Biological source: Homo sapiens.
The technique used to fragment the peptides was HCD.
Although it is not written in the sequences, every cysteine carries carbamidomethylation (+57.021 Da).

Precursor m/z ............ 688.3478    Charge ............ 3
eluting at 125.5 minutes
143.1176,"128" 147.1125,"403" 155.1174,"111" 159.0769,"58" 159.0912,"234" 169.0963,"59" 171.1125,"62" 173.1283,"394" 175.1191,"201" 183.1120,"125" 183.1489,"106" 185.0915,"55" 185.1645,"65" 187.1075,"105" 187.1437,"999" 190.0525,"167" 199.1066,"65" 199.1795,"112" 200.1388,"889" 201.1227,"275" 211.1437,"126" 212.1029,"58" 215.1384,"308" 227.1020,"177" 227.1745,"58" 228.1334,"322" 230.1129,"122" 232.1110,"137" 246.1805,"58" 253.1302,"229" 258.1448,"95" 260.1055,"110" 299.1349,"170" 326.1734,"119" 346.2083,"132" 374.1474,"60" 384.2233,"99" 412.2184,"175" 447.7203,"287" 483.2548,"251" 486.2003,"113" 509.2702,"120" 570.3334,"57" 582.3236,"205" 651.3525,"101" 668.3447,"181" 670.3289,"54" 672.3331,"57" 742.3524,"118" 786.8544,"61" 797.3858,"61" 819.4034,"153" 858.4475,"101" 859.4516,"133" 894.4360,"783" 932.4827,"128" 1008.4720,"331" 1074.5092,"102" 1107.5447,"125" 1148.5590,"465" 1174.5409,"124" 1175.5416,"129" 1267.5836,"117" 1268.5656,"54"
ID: TLPSNLAVCVNPEMQYVK
Est. probability: 0.99
Alternative assignments: none in contention
PTMs: only the fixed ones
Elemental formula: C90H147N23O28S2
Calculated mass: 2062.0227 Da
Explained intensity: 40%
From protein: Isoleucine--tRNA ligase, cytoplasmic (IARS1, P41252)
Position in protein: 229-246
Neutral mass: 2062.022 Da
Order taken from the database: T1-L2, P3-V8, M14-Y16
Annotated peaks: 147.1125 -> y1, 187.1437 -> a2, 215.1384 -> b2, 246.1805 -> y2, 299.1349 -> int. PSN, 374.1474 -> int. CVN, 412.2184 -> int. LPSN, 447.7203 -> y7(2+), 483.2548 -> int. PSNLA, 486.2003 -> int. PEMQ, 582.3236 -> int. PSNLAV, 668.3447 -> y5, 797.3858 -> y6, 894.4360 -> y7, 1008.4720 -> y8, 1107.5447 -> y9, 1267.5836 -> y10